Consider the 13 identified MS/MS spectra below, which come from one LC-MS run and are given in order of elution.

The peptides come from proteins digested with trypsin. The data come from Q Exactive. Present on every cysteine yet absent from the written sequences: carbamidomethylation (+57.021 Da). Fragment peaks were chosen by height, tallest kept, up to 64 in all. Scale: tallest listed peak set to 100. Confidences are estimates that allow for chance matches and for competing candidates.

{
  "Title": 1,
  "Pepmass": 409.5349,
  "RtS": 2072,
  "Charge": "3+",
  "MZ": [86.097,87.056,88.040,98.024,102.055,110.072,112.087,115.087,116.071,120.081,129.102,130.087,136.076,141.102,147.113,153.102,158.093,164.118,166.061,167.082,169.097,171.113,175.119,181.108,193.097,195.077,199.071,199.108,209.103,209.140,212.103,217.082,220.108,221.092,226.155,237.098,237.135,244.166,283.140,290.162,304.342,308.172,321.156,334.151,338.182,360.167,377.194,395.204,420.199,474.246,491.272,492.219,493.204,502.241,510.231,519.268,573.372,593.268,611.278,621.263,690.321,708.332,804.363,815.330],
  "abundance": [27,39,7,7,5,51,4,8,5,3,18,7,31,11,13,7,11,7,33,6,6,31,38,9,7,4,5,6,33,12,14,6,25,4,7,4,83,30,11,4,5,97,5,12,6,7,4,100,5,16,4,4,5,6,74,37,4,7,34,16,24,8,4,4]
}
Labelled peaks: 395.204 (y3), 308.172 (b3), 237.135 (b2), 510.231 (y4), 110.072 (imm. H), 87.056 (imm. N), 175.119 (y1), 519.268 (b5), 611.278 (y5), 209.103 (internal HA), 136.076 (imm. Y), 171.113 (internal PT-CO), 690.321 (y6-H2O), 212.103 (internal PN), 209.140 (a2), 283.140 (internal APN), 141.102 (internal AP-CO), 158.093 (y1-NH3), 181.108 (internal HA-CO), 708.332 (y6), 193.097 (internal GY-CO), 593.268 (y5-H2O), 88.040 (imm. D), 199.108 (internal PT), 217.082 (internal TD), 338.182 (y2), 502.241 (b5-NH3), 169.097 (internal AP), 420.199 (internal HAPN), 321.156 (y2-NH3), 493.204 (y4-NH3), 199.071 (internal TD-H2O), 804.363 (y7-H2O), 377.194 (y3-H2O), 491.272 (a5), 492.219 (y4-H2O), 290.162 (b3-H2O), 112.087 (imm. R-NH3), 221.092 (internal GY)
Sequence: VHAPNPTDGYR, 99%
PTMs: none; Order not fixed by the main ion series: V1-H2, P4-N5

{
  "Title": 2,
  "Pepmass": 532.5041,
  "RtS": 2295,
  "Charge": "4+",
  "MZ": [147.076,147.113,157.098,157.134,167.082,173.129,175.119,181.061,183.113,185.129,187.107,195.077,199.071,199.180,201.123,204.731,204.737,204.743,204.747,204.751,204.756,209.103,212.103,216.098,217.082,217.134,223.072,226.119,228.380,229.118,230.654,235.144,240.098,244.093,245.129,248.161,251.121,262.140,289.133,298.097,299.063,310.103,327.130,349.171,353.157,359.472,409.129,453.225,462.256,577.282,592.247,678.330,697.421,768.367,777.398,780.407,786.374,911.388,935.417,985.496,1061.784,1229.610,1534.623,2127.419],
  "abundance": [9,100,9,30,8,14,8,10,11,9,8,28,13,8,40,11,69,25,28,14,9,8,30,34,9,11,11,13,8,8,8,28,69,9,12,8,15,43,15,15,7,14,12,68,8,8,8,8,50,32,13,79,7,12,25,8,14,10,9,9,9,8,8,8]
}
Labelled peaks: 147.113 (y1), 678.330 (y6), 240.098 (b2-H2O), 349.171 (y3), 462.256 (y4), 262.140 (y2), 201.123 (internal VT), 216.098 (internal QS), 577.282 (y5), 777.398 (y7), 298.097 (internal HC), 289.133 (internal CK), 173.129 (internal VT-CO), 199.071 (internal TD-H2O), 592.247 (b5-H2O), 245.129 (internal PF), 327.130 (b3-H2O), 217.134 (internal PF-CO), 183.113 (internal VT-H2O), 985.496 (y9), 217.082 (internal TD), 353.157 (internal SQH), 1229.610 (y11), 209.103 (internal AH), 229.118 (internal DI), 453.225 (internal PFAH)
Sequence: EQSQHCKPFAHVTDISDK, 99%
PTMs: only the fixed ones; Order not fixed by the main ion series: E1-K7, P8-F9, A10-H11

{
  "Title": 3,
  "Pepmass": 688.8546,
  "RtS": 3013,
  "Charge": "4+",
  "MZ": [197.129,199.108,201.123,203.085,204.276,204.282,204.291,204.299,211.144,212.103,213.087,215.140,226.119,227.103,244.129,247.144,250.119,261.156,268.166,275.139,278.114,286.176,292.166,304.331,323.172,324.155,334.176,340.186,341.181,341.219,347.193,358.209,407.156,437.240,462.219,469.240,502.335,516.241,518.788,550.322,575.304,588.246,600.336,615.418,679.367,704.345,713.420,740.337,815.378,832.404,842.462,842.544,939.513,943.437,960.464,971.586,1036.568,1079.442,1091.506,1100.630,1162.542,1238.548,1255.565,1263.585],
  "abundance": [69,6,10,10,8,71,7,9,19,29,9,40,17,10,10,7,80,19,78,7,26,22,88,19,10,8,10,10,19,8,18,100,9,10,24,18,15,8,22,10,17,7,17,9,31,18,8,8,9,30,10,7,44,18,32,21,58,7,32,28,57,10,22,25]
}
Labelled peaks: 358.209 (y3), 1036.568 (y9), 939.513 (y8), 679.367 (internal PPELIE), 518.788 (y9²⁺), 341.181 (y3-NH3), 261.156 (y2), 469.240 (y4-H2O), 600.336 (y5), 842.462 (y7), 550.322 (internal PPELI), 334.176 (b3), 340.186 (internal PEL), 244.129 (y4²⁺), 437.240 (internal PPEL), 740.337 (internal PIYNHD), 324.155 (internal PPE), 713.420 (y6)
Sequence: AVYKPIYNHDTGNKDPPELIEPNK, 90%
PTMs: none; Order not fixed by the main ion series: A1-Y3, K4-D15, N23-K24
Likely interfering peptide: ITAMQQELDAEK (2+), giving 215.140 (b2), 286.176 (b3), 347.193 (y3), 462.219 (y4), 575.304 (y5), 704.345 (y6), 832.404 (y7), 960.464 (y8), 1091.506 (y9), 1162.542 (y10), 1263.585 (y11)

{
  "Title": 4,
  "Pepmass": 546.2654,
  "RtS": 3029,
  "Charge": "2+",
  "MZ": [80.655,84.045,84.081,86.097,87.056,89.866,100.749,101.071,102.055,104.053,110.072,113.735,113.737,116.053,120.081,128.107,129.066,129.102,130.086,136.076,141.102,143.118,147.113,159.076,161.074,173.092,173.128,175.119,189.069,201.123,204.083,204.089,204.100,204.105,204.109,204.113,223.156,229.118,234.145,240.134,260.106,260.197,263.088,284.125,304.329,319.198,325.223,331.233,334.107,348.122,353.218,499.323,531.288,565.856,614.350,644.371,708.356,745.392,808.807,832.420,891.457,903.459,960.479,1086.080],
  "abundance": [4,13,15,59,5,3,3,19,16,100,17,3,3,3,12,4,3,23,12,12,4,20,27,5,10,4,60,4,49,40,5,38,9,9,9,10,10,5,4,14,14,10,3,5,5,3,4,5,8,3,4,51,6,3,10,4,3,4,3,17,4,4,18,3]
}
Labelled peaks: 104.053 (imm. M), 86.097 (imm. L/I), 499.323 (y5), 189.069 (b2), 147.113 (y1), 129.102 (y1-H2O), 101.071 (internal GA-CO), 960.479 (y10), 832.420 (y8), 84.081 (imm. K-NH3), 240.134 (internal PAA), 260.106 (b3), 130.086 (y1-NH3), 260.197 (y2), 161.074 (a2), 614.350 (y6), 334.107 (internal SMD), 331.233 (y3), 284.125 (internal DPA), 159.076 (internal AS), 745.392 (y7), 903.459 (y9), 353.218 (internal PAAL), 129.066 (internal GA)
Sequence: MGASMDPAALK, 99%
PTMs: none; Order not fixed by the main ion series: P7-A8

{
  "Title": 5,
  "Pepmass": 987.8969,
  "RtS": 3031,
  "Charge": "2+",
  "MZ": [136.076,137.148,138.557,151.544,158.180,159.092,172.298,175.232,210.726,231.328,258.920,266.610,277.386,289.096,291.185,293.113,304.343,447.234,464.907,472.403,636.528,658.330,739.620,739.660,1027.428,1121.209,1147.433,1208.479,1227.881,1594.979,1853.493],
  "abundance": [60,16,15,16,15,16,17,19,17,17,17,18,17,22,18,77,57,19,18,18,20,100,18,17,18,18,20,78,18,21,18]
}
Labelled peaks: 658.330 (y5), 1208.479 (y9), 293.113 (b2), 136.076 (imm. Y), 289.096 (internal CQ), 447.234 (y3), 159.092 (imm. W)
Sequence: YESCQVCECTPNNWK, 90%
PTMs: only the fixed ones; Order not fixed by the main ion series: Y1-E2, S3-V6, C7-T10, P11-N12, N13-K15

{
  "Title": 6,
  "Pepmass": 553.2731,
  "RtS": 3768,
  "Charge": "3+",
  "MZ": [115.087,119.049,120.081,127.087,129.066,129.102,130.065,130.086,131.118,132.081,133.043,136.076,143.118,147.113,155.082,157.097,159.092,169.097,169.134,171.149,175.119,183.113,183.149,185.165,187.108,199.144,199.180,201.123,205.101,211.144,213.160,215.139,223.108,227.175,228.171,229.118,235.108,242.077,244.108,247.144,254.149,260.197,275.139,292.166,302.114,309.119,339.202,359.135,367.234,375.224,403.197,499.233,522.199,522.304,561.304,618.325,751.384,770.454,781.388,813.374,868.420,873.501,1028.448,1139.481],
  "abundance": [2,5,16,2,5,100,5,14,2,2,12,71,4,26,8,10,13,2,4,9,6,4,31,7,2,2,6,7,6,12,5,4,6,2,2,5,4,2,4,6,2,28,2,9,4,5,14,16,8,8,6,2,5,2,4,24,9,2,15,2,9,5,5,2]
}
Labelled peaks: 129.102 (y1-H2O), 136.076 (imm. Y), 260.197 (y2), 147.113 (y1), 618.325 (y5), 359.135 (internal GWD), 781.388 (y6), 130.086 (y1-NH3), 339.202 (internal PIQ), 159.092 (imm. W), 133.043 (imm. C(cam)), 292.166 (b2), 868.420 (y7), 375.224 (y3), 1028.448 (y8), 522.199 (internal YGWD), 561.304 (y4), 275.139 (b2-NH3), 499.233 (internal PIQC), 1139.481 (y9-NH3)
Sequence: YKPIQCSYGWDLK, 99%
PTMs: only the fixed ones; Order not fixed by the main ion series: Y1-K2, P3-Q5

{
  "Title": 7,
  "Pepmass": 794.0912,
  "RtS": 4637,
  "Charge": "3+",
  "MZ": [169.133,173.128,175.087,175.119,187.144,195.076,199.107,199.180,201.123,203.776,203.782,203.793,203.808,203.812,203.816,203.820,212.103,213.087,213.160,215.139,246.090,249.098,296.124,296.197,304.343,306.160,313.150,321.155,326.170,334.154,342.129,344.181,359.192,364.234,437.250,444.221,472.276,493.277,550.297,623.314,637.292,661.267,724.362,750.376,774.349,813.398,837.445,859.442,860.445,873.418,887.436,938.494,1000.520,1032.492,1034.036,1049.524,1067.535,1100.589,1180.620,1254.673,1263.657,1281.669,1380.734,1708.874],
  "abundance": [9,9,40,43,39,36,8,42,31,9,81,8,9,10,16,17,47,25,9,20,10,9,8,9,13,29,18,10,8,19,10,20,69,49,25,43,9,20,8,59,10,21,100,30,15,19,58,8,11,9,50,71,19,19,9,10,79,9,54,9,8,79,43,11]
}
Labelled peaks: 724.362 (y6), 1067.535 (y9), 1281.669 (y11), 938.494 (y8), 623.314 (y5), 837.445 (y7), 1180.620 (y10), 887.436 (b8), 364.234 (b3), 175.119 (y1), 444.221 (b8²⁺), 1380.734 (y12), 199.180 (a2), 187.144 (internal TL-CO), 201.123 (internal VT), 750.376 (b7), 437.250 (y3), 493.277 (b4), 215.139 (internal TL), 344.181 (internal TLE), 1000.520 (b9), 321.155 (y2-NH3), 1049.524 (y9-H2O), 213.160 (internal IV), 173.128 (internal VT-CO), 550.297 (b10²⁺), 859.442 (a8), 326.170 (internal TLE-H2O), 1263.657 (y11-H2O)
Sequence: ILHEAEGHIVTLETLTGEVYR, 99%
PTMs: none; Order not fixed by the main ion series: I1-H3, A5-G7, G17-E18, V19-Y20

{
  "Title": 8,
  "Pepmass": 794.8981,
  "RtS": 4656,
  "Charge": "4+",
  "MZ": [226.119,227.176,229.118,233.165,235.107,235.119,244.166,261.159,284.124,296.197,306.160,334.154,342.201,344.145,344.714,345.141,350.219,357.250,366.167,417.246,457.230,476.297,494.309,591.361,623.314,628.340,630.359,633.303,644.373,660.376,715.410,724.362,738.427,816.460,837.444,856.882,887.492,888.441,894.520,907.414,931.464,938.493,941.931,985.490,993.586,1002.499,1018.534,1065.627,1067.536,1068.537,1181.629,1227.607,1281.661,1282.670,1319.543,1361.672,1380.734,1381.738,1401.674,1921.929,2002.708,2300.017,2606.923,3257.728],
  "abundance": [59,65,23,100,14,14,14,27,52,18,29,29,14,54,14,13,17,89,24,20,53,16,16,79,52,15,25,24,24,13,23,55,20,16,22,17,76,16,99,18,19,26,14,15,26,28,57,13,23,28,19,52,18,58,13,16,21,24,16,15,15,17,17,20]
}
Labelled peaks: 894.520 (y8), 357.250 (y3), 591.361 (y5), 306.160 (b6-NH3²⁺), 993.586 (y9), 738.427 (y6), 856.882 (b16²⁺), 494.309 (y4), 476.297 (y4-H2O), 985.490 (b9), 628.340 (b6), 941.931 (b18²⁺)
Sequence: RLGTAEIEDAMDSHDAVAETAVVGFPHPIK, 90%
PTMs: none; Order not fixed by the main ion series: R1-E6, I7-D9, A10-A16, V17-A18, E19-A21, V23-G24, P28-K30
Likely interfering peptide: ILHEAEGHIVTLETLTGEVYR (3+), giving 227.176 (b2), 623.314 (y5), 724.362 (y6), 837.444 (y7), 938.493 (y8), 1067.536 (y9), 1281.661 (y11), 1380.734 (y12)

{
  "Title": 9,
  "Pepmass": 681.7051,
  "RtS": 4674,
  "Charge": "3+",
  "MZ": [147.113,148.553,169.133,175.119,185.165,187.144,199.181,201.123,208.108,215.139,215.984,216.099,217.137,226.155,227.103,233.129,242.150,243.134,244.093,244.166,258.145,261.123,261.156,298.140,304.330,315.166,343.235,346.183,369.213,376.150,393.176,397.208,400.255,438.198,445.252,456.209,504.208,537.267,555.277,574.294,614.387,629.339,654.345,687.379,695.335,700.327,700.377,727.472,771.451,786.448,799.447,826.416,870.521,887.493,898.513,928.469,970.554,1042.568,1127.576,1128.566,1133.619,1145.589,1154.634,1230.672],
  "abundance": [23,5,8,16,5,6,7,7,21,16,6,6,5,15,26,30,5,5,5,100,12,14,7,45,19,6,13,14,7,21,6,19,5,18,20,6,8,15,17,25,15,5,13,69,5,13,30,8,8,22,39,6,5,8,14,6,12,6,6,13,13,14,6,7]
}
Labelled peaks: 687.379 (y6), 799.447 (b7), 700.377 (b6), 233.129 (b4-NH3²⁺), 574.294 (y5), 786.448 (y7), 445.252 (y4), 175.119 (y1), 346.183 (y3), 898.513 (b8), 1145.589 (y11), 1128.566 (y11-NH3), 887.493 (y8), 771.451 (a7), 1042.568 (b10), 315.166 (internal NTV), 1127.576 (y11-H2O), 629.339 (b5), 870.521 (a8)
Sequence: DRIPFAVVGSNTVLEVNGR, 99%
PTMs: none; Order not fixed by the main ion series: D1-F5, G9-S10, N17-G18

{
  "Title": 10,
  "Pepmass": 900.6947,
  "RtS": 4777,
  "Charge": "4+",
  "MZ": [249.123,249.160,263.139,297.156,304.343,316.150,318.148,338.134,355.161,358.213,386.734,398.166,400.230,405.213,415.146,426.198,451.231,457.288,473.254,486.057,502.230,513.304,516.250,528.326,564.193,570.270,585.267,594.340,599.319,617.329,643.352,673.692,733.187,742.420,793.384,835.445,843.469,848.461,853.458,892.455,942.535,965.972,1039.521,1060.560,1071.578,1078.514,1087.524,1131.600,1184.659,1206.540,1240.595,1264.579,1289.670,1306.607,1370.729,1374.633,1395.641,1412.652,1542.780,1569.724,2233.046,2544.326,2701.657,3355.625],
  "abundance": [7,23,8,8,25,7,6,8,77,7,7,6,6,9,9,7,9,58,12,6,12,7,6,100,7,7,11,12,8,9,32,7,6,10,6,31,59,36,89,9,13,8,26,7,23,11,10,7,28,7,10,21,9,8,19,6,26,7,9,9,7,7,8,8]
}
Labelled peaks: 528.326 (y5), 853.458 (b8), 355.161 (internal PQE), 843.469 (y8), 457.288 (y4), 643.352 (y6), 835.445 (b8-H2O), 1184.659 (y11), 1071.578 (y10), 1370.729 (y13), 942.535 (y9), 594.340 (b5), 502.230 (internal PQEF), 742.420 (y7), 1542.780 (y15), 617.329 (internal PLFSTA), 965.972 (y19²⁺), 297.156 (internal APQ), 249.123 (internal FT), 1060.560 (b10-H2O), 358.213 (internal PLF), 426.198 (internal APQE), 316.150 (internal TVD)
Sequence: VHPLFSTAPQEFTVDTSEAGDADLEVTVDAPGRK, 90%
PTMs: none; Order not fixed by the main ion series: V1-F5, S6-A8, P9-D15, T16-A19, G20-D21, A22-D23, P31-K34

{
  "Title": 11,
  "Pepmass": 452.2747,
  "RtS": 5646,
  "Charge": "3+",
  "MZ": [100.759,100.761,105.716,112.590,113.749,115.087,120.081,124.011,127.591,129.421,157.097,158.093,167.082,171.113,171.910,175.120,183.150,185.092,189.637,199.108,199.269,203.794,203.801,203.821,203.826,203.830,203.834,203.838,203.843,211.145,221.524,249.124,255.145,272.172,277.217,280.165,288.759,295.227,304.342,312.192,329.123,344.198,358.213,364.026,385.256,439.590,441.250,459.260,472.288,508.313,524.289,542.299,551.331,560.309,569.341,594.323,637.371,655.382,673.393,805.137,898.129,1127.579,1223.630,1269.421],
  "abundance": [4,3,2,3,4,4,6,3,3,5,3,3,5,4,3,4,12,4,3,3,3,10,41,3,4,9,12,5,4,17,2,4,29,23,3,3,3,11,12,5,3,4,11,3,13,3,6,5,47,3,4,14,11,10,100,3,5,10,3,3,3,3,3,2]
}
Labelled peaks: 569.341 (y5), 472.288 (y4), 255.145 (y2-NH3), 272.172 (y2), 211.145 (internal PI), 542.299 (b5-H2O), 385.256 (y3), 183.150 (internal PI-CO), 358.213 (internal PIF), 551.331 (y5-H2O), 655.382 (b6-H2O), 560.309 (b5), 120.081 (imm. F), 441.250 (b4-H2O), 167.082 (internal PS-H2O), 459.260 (b4), 312.192 (b3), 175.120 (y1), 171.113 (a2), 185.092 (internal PS), 249.124 (internal FT), 158.093 (y1-NH3), 673.393 (b6), 157.097 (internal PS-CO), 199.108 (b2)
Sequence: TPIFTLIPSIPR, 99%
PTMs: none; Order not fixed by the main ion series: T1-P2

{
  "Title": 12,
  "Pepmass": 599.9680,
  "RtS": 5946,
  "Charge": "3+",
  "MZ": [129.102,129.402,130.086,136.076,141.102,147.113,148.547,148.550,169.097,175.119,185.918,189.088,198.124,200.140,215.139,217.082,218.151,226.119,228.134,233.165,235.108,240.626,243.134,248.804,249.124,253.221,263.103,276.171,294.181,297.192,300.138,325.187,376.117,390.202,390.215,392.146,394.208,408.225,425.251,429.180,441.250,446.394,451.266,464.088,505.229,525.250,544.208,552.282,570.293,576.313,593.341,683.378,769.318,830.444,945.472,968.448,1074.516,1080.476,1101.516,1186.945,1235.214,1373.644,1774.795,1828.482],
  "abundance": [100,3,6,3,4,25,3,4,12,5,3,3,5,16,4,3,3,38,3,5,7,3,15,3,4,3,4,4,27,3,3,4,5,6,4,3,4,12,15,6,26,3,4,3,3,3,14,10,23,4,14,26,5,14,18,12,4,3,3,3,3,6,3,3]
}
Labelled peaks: 129.102 (y1-H2O), 226.119 (internal PQ), 294.181 (y2), 441.250 (y3), 683.378 (y5), 147.113 (y1), 570.293 (y4), 945.472 (y7), 200.140 (b2), 243.134 (internal LE), 425.251 (b4), 544.208 (internal PAMED), 830.444 (y6), 593.341 (b6), 968.448 (b9), 169.097 (internal PA), 408.225 (b4-NH3), 552.282 (y4-H2O), 235.108 (internal DF-CO), 429.180 (internal PAME), 1373.644 (y11), 390.202 (internal FLE), 130.086 (y1-NH3), 376.117 (internal MED), 198.124 (internal PQ-CO), 1074.516 (y8), 576.313 (b6-NH3), 451.266 (internal KPQP), 394.208 (internal PQPA), 276.171 (y2-H2O), 141.102 (internal PA-CO), 215.139 (internal LE-CO), 263.103 (internal DF), 300.138 (internal PAM), 297.192 (b3), 505.229 (internal EDFL), 525.250 (internal PQPAM), 392.146 (internal EDF)
Sequence: AKPQPAMEDFLEFFK, 99%
PTMs: none; Order not fixed by the main ion series: A1-K2, P5-A6

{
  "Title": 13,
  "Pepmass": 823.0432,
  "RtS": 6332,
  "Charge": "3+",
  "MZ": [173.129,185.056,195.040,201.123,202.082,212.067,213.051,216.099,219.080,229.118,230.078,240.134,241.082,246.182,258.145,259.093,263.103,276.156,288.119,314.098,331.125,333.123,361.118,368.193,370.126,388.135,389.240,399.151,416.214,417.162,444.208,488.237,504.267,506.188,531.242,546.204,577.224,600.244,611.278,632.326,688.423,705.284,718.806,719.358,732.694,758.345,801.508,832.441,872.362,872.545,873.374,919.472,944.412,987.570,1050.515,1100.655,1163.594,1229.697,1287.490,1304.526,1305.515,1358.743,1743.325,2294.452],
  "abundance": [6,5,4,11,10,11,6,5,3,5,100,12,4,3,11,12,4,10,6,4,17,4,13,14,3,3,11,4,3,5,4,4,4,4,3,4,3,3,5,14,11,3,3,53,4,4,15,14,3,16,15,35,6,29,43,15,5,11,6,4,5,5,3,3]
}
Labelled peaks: 230.078 (b2), 719.358 (y6), 1050.515 (y9), 919.472 (y8), 331.125 (internal SQD), 832.441 (y7), 368.193 (internal PAAQ), 632.326 (y5), 361.118 (b3), 240.134 (internal PAA), 212.067 (b2-H2O), 201.123 (internal SI), 389.240 (y3), 258.145 (y2-H2O), 202.082 (a2), 276.156 (y2), 213.051 (b2-NH3), 173.129 (internal SI-CO), 1287.490 (b12-NH3), 229.118 (internal DI), 216.099 (internal SQ), 1163.594 (y10), 611.278 (internal PAAQNE), 1304.526 (b12), 504.267 (y4), 333.123 (a3), 263.103 (internal FD), 444.208 (internal ISQD), 506.188 (internal NEFD), 416.214 (internal SISQ), 600.244 (b6), 219.080 (internal MS)
Sequence: DNMPAAQNEFDAIMSISQDIEK, 99%
PTMs: none; Order not fixed by the main ion series: D1-N2, P4-A6, Q7-A12, E21-K22